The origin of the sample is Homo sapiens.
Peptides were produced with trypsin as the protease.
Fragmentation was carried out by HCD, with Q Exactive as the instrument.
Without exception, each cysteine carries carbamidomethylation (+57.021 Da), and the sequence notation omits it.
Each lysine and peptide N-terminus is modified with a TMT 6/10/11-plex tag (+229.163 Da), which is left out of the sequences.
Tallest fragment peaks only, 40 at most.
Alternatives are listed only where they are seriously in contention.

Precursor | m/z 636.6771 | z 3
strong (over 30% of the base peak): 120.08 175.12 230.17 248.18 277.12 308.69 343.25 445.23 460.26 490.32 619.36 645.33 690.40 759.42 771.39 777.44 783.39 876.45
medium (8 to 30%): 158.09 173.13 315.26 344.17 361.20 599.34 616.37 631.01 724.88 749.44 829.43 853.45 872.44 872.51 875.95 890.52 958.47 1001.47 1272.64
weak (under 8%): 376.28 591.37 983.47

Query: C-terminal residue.
Arginine, i.e. R.

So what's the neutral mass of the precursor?
It comes to 1907.009 Da, via (m/z − 1.00728) × 3.

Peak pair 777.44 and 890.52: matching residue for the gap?
For a gap of 113.08, the match is leucine or isoleucine (L/I), with residue mass 113.08.

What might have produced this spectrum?
* LFEASIETGDRVWR: 99%

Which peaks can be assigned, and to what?
175.12 -> y1 +R; 361.20 -> y2 +W; 460.26 -> y3 +V; 616.37 -> y4 +R; 308.69 -> y4^2+; 445.23 -> y7^2+ +TGD; 645.33 -> y11^2+; 783.39 -> y13^2+ +FE; 343.25 -> b1 +L; 490.32 -> b2 +F; 619.36 -> b3 +E; 690.40 -> b4 +A; 777.44 -> b5 +S; 890.52 -> b6 +I; 724.88 -> b11^2+; 158.09 -> y1-17; 344.17 -> y2-17; 599.34 -> y4-17; 771.39 -> y6-17; 872.44 -> y7-17; 1001.47 -> y8-17; 1272.64 -> y11-17; 759.42 -> b5-18; 872.51 -> b6-18; 315.26 -> a1; 591.37 -> a3; 749.44 -> a5; 631.01 -> precursor-17^3+; 277.12 -> int(FE); 120.08 -> Imm-F; 230.17 -> tag ion

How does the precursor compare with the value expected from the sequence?
The theoretical value, m/z 636.6774, yields a relative error of -0.5 ppm.

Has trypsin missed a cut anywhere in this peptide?
1; cleavage was missed after R11.

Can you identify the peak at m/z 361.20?
The identity of the m/z 361.20 peak is y2: the last 2 residues (WR), charge 1+.

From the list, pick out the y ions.
y1, y2, y3, y4, y7, y11 and y13.